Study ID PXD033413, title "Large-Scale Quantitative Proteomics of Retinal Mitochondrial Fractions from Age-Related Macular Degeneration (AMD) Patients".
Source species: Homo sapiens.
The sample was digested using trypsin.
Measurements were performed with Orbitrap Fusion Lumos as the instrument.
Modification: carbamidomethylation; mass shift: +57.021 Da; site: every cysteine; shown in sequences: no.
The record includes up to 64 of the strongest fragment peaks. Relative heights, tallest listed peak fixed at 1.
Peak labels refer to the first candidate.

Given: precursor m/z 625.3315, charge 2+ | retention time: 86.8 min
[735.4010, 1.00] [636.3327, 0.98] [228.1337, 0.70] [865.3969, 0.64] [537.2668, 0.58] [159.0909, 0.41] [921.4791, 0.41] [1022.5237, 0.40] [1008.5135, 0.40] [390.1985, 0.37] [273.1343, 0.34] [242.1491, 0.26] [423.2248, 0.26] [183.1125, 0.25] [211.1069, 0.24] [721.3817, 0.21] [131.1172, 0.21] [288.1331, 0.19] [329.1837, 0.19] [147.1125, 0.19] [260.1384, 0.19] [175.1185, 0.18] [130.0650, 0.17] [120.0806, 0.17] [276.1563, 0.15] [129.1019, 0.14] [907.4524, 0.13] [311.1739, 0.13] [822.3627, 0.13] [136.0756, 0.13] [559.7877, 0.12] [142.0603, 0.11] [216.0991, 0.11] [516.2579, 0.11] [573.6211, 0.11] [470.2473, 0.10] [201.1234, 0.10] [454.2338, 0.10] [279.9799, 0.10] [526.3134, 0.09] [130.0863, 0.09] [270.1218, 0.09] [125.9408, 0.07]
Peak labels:
m/z 120.0806: imm. F
m/z 129.1019: y1-H2O
m/z 130.0863: y1-NH3
m/z 147.1125: y1
m/z 159.0909: imm. W
m/z 211.1069: b2-NH3
m/z 216.0991: int. NT
m/z 228.1337: b2
m/z 260.1384: int. TW-CO
m/z 270.1218: int. TW-H2O
m/z 276.1563: y2
m/z 288.1331: int. TW
m/z 311.1739: b3-H2O
m/z 329.1837: b3
m/z 390.1985: y3
m/z 537.2668: y4
m/z 559.7877: y9-H2O++
m/z 636.3327: y5
m/z 735.4010: y6
m/z 921.4791: y7
m/z 1022.5237: y8
Candidates:
  LNTWVVFNEK (very strong, 99%)
Mods: none | Elemental formula: C59H88N14O16 | Theoretical neutral mass: 1248.6503 Da | Intensity explained: 62% | Bonds covered: 8 of 9 | From protein: Nesprin-2 (SYNE2, Q8WXH0) | Position in protein: 5916-5925 | Species: Homo sapiens | Measured neutral mass: 1248.648 Da